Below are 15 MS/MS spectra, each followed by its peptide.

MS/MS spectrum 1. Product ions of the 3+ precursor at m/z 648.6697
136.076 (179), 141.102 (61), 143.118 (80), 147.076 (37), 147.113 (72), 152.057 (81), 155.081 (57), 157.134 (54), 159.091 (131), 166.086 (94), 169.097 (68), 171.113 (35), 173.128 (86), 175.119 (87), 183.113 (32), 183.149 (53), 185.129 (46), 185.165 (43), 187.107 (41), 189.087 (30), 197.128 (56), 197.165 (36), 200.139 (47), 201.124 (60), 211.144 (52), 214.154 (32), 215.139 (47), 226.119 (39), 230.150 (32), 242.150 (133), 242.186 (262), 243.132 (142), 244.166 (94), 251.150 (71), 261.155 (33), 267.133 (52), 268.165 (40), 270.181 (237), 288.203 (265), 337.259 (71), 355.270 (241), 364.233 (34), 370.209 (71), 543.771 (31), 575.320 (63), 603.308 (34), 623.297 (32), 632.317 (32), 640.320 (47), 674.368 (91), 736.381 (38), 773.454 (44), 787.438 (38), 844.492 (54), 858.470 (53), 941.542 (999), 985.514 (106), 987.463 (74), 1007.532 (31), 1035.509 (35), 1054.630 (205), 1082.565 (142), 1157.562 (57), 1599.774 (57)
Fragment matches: 175.119 is y1, 603.308 is y5, 787.438 is y7, 858.470 is y8, 243.132 is b4^2, 632.317 is b5, 987.463 is b8, 543.771 is b9^2, 1157.562 is b10, 1599.774 is b14
Candidates, best first: {"GRRDFPEEVAIAEELGR": "probable, 90%"}
Protein match: Pro-glucagon (Gcg, P55095)
Precursor neutral mass: 1942.987 Da

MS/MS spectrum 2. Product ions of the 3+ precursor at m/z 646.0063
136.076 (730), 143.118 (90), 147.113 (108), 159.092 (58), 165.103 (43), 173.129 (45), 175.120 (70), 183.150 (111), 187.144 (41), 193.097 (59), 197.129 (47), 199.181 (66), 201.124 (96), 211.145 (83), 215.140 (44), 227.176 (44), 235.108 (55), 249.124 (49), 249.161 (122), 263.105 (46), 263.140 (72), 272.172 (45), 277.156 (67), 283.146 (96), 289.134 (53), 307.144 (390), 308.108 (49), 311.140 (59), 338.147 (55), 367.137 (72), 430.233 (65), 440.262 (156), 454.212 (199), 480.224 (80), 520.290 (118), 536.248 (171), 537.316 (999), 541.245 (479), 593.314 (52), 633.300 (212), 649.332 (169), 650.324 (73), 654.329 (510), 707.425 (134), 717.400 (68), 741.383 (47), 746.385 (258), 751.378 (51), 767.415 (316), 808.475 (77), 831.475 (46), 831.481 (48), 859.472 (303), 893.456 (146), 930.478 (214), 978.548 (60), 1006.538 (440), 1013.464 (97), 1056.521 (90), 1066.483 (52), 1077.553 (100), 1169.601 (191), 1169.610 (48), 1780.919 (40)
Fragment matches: 147.113 is y1, 307.144 is y2, 454.212 is y3, 541.245 is y4, 654.329 is y5, 767.415 is y6, 930.478 is y7, 1077.553 is y8, 211.145 is b2, 520.290 is b5, 649.332 is b6, 746.385 is b7, 859.472 is b8, 430.233 is b8^2, 1006.538 is b9, 1169.601 is b10, 289.134 is y2-H2O, 183.150 is a2, 831.475 is a8, 978.548 is a9, 173.129 is internal-LS-CO, 199.181 is internal-LL-CO, 201.124 is internal-LS, 227.176 is internal-LL, 235.108 is internal-SF, 249.161 is internal-YL-CO, 277.156 is internal-YL, 283.146 is internal-FY-CO, 308.108 is internal-FC(+57.02), 311.140 is internal-FY, 338.147 is internal-HAE, 536.248 is internal-PTHAE, 633.300 is internal-PTHAEP, 136.076 is imm. Y
Candidates, best first: {"IPTHAEPLFYLLSFC(+57.02)K": "confident, 99%"}
Protein match: Glucose-6-phosphatase 2 (G6pc2, Q9Z186)
Precursor neutral mass: 1934.997 Da

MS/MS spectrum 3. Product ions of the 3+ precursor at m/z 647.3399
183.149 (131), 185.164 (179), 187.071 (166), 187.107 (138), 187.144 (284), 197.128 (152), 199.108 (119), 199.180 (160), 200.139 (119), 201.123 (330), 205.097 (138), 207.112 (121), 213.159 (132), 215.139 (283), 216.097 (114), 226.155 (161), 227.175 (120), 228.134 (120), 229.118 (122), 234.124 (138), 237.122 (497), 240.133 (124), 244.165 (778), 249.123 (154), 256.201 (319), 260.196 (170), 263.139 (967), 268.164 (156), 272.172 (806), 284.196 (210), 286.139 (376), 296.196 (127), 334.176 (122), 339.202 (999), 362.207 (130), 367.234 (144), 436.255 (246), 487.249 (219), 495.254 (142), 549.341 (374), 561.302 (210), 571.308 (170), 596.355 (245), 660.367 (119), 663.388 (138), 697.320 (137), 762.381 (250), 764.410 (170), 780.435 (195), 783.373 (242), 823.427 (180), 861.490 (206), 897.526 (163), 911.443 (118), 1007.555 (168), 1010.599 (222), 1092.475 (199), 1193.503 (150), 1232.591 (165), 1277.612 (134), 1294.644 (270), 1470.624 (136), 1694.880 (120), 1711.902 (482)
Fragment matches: 244.165 is y2, 561.302 is y5, 660.367 is y6, 263.139 is b2, 334.176 is b3, 226.155 is y2-H2O
Candidates, best first: {"YVAIGQPLM(+15.99)YQVVMSPK": "probable, 90%"}
Protein match: Olfactory receptor (Or8c16, Q9EQB2)
Precursor neutral mass: 1938.998 Da

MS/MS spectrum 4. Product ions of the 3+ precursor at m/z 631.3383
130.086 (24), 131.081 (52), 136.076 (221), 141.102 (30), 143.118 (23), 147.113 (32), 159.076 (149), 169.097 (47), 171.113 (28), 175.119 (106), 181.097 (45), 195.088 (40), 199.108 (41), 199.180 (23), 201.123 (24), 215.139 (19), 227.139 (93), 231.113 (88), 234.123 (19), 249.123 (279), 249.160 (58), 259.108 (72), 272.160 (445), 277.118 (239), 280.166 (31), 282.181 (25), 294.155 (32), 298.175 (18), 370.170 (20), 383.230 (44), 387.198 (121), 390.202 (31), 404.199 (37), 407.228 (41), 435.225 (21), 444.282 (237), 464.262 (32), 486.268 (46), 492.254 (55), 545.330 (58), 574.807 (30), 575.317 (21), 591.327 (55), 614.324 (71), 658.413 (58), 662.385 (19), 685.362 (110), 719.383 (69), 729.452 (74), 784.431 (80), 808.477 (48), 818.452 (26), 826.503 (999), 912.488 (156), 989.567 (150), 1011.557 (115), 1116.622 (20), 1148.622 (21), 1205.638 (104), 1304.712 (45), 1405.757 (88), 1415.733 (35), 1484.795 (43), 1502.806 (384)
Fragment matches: 175.119 is y1, 387.198 is y3, 486.268 is y4, 614.324 is y5, 685.362 is y6, 784.431 is y7, 912.488 is y8, 1011.557 is y9, 1148.622 is y10, 574.807 is y10^2, 1205.638 is y11, 1304.712 is y12, 1405.757 is y13, 1502.806 is y14, 277.118 is b2, 390.202 is b3, 370.170 is y3-NH3, 1484.795 is y14-H2O, 259.108 is b2-H2O, 249.123 is a2, 280.166 is internal-PTV-H2O, 294.155 is internal-VGH, 298.175 is internal-PTV, 464.262 is internal-HVQV, 492.254 is internal-PTVGH, 591.327 is internal-PTVGHV
Candidates, best first: {"EFLPTVGHVQVAQVPDR": "confident, 99%"}
Protein match: Putative hydroxypyruvate isomerase (Hyi, Q8R1F5)
Precursor neutral mass: 1890.993 Da

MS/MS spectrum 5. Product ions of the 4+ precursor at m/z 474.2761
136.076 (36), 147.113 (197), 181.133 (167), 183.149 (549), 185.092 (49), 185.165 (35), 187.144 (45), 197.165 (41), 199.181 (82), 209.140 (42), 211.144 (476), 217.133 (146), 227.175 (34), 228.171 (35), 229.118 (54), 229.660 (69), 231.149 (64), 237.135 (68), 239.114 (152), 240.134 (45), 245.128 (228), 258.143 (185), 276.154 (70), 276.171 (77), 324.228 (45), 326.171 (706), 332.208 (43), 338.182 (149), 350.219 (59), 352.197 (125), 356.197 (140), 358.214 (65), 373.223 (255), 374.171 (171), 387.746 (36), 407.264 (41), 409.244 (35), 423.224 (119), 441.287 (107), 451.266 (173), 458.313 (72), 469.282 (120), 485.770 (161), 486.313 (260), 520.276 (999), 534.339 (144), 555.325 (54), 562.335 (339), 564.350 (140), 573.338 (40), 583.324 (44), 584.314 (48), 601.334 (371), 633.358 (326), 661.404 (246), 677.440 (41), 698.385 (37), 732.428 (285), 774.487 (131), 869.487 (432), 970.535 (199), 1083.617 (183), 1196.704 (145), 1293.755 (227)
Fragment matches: 147.113 is y1, 276.154 is y2, 423.224 is y3, 520.276 is y4, 633.358 is y5, 732.428 is y6, 869.487 is y7, 970.535 is y8, 485.770 is y8^2, 1083.617 is y9, 1196.704 is y10, 1293.755 is y11, 276.171 is b2, 373.223 is b3, 601.334 is b5, 698.385 is b6, 258.143 is y2-H2O, 356.197 is b3-NH3, 469.282 is b4-NH3, 573.338 is a5, 183.149 is internal-PL-CO, 199.181 is internal-LI-CO, 209.140 is internal-HV-CO, 211.144 is internal-PL, 217.133 is internal-FP-CO, 227.175 is internal-LI, 229.118 is internal-LD, 237.135 is internal-HV, 239.114 is internal-TH, 245.128 is internal-FP, 324.228 is internal-PLI, 326.171 is internal-PLD, 338.182 is internal-THV, 350.219 is internal-HVL, 352.197 is internal-ITH, 358.214 is internal-FPL, 374.171 is internal-PFE, 451.266 is internal-ITHV, 562.335 is internal-PLITH, 661.404 is internal-PLITHV
Candidates, best first: {"KFPLDPLITHVLPFEK": "confident, 99%"}
Protein match: Alcohol dehydrogenase 1 (Adh1, P00329)
Precursor neutral mass: 1893.075 Da

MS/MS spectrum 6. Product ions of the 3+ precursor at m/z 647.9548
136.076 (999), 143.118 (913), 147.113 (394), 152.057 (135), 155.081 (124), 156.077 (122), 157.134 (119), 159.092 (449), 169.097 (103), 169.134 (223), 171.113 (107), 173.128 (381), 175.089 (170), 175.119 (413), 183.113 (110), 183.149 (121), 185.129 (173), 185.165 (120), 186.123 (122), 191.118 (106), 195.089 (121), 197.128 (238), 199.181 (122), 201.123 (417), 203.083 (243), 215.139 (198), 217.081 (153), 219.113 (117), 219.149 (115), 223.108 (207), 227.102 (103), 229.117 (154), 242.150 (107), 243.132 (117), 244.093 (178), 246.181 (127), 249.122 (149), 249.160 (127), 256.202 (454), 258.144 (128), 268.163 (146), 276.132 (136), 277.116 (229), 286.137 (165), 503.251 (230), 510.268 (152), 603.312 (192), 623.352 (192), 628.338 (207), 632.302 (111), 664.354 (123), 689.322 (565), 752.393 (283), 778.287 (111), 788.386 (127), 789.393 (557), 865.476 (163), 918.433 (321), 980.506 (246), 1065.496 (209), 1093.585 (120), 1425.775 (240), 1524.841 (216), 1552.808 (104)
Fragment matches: 147.113 is y1, 246.181 is y2, 603.312 is y5, 789.393 is y6, 918.433 is y7, 1065.496 is y8, 276.132 is b2, 778.287 is b6, 159.092 is imm. W
Candidates, best first: {"FQDEEEVFEWNNEVK": "confident, 99%"}
Protein match: Alpha-aminoadipic semialdehyde dehydrogenase (Aldh7a1, Q9DBF1)
Precursor neutral mass: 1940.843 Da

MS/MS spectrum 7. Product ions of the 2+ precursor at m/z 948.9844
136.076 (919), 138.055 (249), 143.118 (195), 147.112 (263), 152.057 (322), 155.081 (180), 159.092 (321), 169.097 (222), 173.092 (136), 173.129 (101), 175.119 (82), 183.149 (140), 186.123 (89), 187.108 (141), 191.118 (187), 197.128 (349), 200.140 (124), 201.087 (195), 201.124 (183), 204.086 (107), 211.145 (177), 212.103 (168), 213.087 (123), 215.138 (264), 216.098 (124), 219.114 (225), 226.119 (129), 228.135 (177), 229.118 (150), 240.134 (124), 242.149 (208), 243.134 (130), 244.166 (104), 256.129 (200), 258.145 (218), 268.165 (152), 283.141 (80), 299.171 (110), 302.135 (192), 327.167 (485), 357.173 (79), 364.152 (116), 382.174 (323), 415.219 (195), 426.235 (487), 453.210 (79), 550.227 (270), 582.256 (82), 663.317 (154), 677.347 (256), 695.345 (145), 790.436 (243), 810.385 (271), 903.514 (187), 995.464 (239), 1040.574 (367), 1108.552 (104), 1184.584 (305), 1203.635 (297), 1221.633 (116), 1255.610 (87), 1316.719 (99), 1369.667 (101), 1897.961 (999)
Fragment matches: 147.112 is y1, 550.227 is y4, 663.317 is y5, 810.385 is y6, 1184.584 is y9, 1255.610 is y10, 1369.667 is y11, 215.138 is b2, 415.219 is b4, 258.145 is y2-NH3, 197.128 is b2-H2O, 268.165 is b3-H2O
Candidates, best first: {"ITAELNAFNIFIC(+57.02)DQK": "confident, 99%"}
Protein match: Intermembrane lipid transfer protein VPS13C (Vps13c, Q8BX70)
Precursor neutral mass: 1895.954 Da

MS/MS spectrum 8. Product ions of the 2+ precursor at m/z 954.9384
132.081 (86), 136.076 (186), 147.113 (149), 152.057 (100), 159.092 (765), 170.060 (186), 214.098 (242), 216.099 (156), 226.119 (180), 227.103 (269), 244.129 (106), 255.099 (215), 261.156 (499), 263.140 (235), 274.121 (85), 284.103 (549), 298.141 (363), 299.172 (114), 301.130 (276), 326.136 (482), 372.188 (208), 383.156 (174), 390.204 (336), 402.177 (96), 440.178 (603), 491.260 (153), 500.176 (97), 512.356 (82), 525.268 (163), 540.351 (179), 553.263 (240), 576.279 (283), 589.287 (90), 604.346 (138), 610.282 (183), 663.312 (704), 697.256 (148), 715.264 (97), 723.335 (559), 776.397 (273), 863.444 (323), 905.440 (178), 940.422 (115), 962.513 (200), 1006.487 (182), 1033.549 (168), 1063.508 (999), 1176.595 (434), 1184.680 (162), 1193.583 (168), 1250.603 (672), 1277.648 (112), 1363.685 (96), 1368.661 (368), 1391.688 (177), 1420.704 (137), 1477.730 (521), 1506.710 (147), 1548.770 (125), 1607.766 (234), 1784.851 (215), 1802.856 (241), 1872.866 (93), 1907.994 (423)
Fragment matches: 491.260 is y5, 604.346 is y6, 863.444 is y8, 962.513 is y9, 1033.549 is y10, 1193.583 is y11, 1250.603 is y12, 1363.685 is y13, 1420.704 is y14
Candidates, best first: {"(+42.01)-MEADGLGC(+57.02)AVC(+57.02)VLTGASR": "probable, 90%"}
Protein match: Sepiapterin reductase (Spr, Q64105)
Precursor neutral mass: 1907.862 Da
Likely also present: WNTDNTLGTEISWENK (2+), giving 147.113 is y1, 261.156 is y2, 301.130 is b2, 402.177 is b3, 576.279 is y4, 663.312 is y5, 776.397 is y6, 905.440 is y7, 1006.487 is y8, 1063.508 is y9, 1176.595 is y10, 1277.648 is y11, 1391.688 is y12, 1506.710 is y13, 1607.766 is y14

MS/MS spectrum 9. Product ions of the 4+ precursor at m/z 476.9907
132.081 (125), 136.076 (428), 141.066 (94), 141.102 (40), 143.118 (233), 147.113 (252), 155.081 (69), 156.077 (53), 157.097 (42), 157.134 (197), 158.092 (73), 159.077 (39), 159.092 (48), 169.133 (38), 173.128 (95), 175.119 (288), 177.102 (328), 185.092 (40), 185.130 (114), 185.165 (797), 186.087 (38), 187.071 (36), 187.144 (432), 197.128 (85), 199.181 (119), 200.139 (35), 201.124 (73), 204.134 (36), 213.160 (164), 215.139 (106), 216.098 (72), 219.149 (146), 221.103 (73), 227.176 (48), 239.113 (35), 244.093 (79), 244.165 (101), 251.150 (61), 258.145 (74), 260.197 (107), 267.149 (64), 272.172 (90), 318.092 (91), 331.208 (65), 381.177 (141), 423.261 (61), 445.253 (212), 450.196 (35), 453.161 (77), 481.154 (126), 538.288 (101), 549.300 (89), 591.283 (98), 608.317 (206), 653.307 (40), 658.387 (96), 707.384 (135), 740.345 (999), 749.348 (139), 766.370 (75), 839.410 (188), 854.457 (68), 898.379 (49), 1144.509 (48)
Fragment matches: 175.119 is y1, 331.208 is y3, 445.253 is y4, 608.317 is y5, 707.384 is y6, 854.457 is y7, 215.139 is b2, 158.092 is y1-NH3, 197.128 is b2-H2O, 187.144 is a2, 136.076 is imm. Y
Candidates, best first: {"TLSPHYNHTFVYNGVR": "probable, 90%"}
Protein match: Synaptotagmin-like protein 4 (Sytl4, Q9R0Q1)
Precursor neutral mass: 1903.934 Da

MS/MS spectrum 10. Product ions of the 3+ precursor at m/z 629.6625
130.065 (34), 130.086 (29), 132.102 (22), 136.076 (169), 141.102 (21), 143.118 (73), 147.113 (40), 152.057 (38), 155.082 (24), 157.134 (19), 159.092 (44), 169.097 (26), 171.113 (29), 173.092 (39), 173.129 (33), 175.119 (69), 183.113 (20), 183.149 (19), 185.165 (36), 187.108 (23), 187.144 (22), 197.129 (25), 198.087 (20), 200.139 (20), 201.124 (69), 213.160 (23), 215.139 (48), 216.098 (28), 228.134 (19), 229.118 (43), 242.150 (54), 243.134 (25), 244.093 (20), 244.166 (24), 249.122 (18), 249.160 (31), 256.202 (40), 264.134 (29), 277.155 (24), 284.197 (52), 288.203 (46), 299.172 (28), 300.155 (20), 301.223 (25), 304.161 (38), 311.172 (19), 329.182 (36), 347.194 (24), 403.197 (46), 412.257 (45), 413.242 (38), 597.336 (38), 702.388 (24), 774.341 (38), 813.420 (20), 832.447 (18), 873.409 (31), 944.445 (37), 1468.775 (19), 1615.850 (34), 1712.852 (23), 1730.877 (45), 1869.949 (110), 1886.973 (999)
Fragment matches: 175.119 is y1, 1468.775 is y13, 1615.850 is y14, 1730.877 is y15, 774.341 is b6, 873.409 is b7, 944.445 is b8, 1712.852 is b15, 813.420 is y7-NH3, 1886.973 is precursor
Candidates, best first: {"RDFPEEVAIAEELGRR": "probable, 90%"}
Protein match: Pro-glucagon (Gcg, P55095)
Precursor neutral mass: 1885.966 Da

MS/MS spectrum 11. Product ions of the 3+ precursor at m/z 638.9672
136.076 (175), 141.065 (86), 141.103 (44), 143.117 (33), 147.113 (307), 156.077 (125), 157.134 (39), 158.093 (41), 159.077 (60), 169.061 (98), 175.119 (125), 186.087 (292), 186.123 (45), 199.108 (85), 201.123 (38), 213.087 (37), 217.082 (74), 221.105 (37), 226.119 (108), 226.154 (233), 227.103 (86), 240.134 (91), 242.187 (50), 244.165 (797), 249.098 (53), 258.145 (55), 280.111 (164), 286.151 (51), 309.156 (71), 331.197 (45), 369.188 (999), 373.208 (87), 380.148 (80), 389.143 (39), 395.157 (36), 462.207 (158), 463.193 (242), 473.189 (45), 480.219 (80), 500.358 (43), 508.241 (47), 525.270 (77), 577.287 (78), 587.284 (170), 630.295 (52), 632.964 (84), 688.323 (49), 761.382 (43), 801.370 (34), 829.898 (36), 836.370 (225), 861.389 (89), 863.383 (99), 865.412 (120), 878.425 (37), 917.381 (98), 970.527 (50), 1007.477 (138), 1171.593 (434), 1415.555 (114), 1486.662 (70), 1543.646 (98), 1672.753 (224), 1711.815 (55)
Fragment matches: 147.113 is y1, 244.165 is y2, 373.208 is y3, 201.123 is b2, 836.370 is b15^2, 226.154 is y2-H2O, 632.964 is precursor-H2O^3, 136.076 is imm. Y
Candidates, best first: {"SLYC(+57.02)PDSPSIHPTSEPK": "probable, 90%"}
Protein match: Leptin receptor (Lepr, P48356)
Precursor neutral mass: 1913.880 Da

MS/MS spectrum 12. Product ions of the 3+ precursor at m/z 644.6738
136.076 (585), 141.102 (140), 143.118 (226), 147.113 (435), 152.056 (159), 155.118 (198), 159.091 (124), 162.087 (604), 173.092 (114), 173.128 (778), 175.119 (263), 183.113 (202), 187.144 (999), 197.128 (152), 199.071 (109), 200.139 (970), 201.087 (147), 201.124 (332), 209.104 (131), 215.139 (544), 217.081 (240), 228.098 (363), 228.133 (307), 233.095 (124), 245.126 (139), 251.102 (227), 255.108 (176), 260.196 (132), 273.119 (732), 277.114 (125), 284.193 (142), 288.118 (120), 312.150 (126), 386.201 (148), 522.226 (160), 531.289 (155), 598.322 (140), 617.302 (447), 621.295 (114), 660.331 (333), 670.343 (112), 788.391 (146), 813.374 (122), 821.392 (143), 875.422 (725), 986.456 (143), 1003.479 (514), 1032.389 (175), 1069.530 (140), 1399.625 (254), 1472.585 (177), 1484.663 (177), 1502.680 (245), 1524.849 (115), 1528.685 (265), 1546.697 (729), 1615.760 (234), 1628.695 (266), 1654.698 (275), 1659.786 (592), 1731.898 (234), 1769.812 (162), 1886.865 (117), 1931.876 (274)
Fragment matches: 175.119 is y1, 531.289 is y4, 660.331 is y5, 788.391 is y6, 875.422 is y7, 1003.479 is y8, 215.139 is b2, 986.456 is y8-NH3, 197.128 is b2-H2O, 598.322 is b7-H2O, 187.144 is a2
Candidates, best first: {"TLTGTAALTVQSQEENLR": "probable, 90%"}
Protein match: Leukotriene A-4 hydrolase (Lta4h, P24527)
Precursor neutral mass: 1931.000 Da

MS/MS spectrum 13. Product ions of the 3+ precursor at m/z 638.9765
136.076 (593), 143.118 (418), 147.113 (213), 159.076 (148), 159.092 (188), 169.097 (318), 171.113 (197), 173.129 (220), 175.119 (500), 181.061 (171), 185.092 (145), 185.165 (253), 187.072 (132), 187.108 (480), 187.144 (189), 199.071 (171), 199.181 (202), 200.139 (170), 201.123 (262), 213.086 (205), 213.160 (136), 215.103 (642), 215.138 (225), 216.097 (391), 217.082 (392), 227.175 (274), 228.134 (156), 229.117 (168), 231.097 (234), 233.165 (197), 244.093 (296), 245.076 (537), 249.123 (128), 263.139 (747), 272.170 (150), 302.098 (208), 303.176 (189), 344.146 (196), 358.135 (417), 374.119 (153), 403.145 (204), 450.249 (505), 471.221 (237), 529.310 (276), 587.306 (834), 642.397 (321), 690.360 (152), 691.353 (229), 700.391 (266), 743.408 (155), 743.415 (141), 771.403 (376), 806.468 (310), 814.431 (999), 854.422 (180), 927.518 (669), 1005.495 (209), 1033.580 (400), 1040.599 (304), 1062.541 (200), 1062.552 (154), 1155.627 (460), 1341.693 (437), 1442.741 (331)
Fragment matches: 175.119 is y1, 303.176 is y2, 450.249 is y3, 587.306 is y4, 700.391 is y5, 814.431 is y6, 927.518 is y7, 1040.599 is y8, 1155.627 is y9, 1341.693 is y11, 1442.741 is y12, 215.103 is b2, 344.146 is b3, 187.108 is a2, 302.098 is internal-GED, 374.119 is internal-DEE, 403.145 is internal-TGED
Candidates, best first: {"VDEETGEDLLNIHFQR": "confident, 99%"}
Protein match: N-myc-interactor (Nmi, O35309)
Precursor neutral mass: 1913.908 Da

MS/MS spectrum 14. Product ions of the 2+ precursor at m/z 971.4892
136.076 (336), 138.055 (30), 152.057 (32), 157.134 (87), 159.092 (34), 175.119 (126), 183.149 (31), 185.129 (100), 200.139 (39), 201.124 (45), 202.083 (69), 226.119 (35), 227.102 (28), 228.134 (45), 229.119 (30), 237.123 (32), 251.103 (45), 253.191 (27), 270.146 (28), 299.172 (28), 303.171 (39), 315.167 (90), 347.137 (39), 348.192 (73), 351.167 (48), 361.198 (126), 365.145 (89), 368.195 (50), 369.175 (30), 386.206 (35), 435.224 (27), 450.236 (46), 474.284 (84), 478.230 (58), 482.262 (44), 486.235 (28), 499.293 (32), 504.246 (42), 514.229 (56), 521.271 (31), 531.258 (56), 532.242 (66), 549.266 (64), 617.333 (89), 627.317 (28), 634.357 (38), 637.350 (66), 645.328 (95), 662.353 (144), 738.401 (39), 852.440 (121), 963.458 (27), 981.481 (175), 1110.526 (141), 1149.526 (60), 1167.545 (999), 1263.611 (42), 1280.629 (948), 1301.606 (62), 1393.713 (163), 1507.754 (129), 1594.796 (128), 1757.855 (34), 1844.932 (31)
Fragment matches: 175.119 is y1, 361.198 is y2, 474.284 is y3, 637.350 is y4, 738.401 is y5, 852.440 is y6, 981.481 is y7, 1110.526 is y8, 1167.545 is y9, 1280.629 is y10, 1393.713 is y11, 1507.754 is y12, 1594.796 is y13, 1757.855 is y14, 185.129 is b2, 348.192 is b3, 435.224 is b4, 549.266 is b5, 662.353 is b6, 963.458 is y7-H2O, 1149.526 is y9-H2O, 1263.611 is y10-NH3, 531.258 is b5-H2O, 532.242 is b5-NH3, 645.328 is b6-NH3, 157.134 is a2, 521.271 is a5, 634.357 is a6, 200.139 is internal-NI-CO, 202.083 is internal-SN, 228.134 is internal-NI, 251.103 is internal-YS, 315.167 is internal-SNI, 347.137 is internal-YSN-H2O, 365.145 is internal-YSN, 478.230 is internal-LYSN, 136.076 is imm. Y, 159.092 is imm. W
Candidates, best first: {"ALYSNILGEENTYLWR": "confident, 99%"}
Protein match: Solute carrier family 25 member 3 (Slc25a3, Q8VEM8)
Precursor neutral mass: 1940.964 Da

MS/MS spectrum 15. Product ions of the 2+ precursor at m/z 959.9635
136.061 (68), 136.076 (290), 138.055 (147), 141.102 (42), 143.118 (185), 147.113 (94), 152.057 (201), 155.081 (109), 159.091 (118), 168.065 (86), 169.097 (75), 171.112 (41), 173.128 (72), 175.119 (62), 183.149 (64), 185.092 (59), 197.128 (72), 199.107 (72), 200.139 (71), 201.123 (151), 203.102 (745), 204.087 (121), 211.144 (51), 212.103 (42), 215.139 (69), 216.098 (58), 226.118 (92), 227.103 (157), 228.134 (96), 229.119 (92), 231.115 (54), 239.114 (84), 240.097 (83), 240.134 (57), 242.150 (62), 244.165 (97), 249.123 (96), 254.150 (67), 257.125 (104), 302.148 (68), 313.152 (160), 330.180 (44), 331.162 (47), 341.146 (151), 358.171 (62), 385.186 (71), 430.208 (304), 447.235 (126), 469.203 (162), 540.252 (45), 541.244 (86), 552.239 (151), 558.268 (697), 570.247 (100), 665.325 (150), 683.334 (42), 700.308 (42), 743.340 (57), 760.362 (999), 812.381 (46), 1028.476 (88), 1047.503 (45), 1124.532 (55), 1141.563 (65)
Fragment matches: 203.102 is y2, 331.162 is y3, 760.362 is y7, 249.123 is b2, 185.092 is y2-H2O, 313.152 is y3-H2O, 743.340 is y7-NH3, 231.115 is b2-H2O, 330.180 is b3-H2O, 1028.476 is b9-H2O, 1141.563 is b10-H2O, 302.148 is internal-PGF, 341.146 is internal-PEN, 430.208 is internal-PGFQ, 469.203 is internal-PENQ, 558.268 is internal-PGFQQ, 570.247 is internal-PENQT, 683.334 is internal-PENQTI
Candidates, best first: {"FTVEPENQTIPGFQQPS": "probable, 90%"}
Protein match: Steroid receptor RNA activator 1 (Sra1, Q80VJ2)
Precursor neutral mass: 1917.912 Da

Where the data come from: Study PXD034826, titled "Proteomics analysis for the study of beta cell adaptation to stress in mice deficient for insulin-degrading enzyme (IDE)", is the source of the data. Organism: Mus musculus. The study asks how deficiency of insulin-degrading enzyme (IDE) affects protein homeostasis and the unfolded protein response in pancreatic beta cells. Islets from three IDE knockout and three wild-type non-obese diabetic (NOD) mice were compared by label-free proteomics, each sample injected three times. Protease: trypsin. Instrument | timsTOF. Note that fragments of known charge are reported as if singly charged.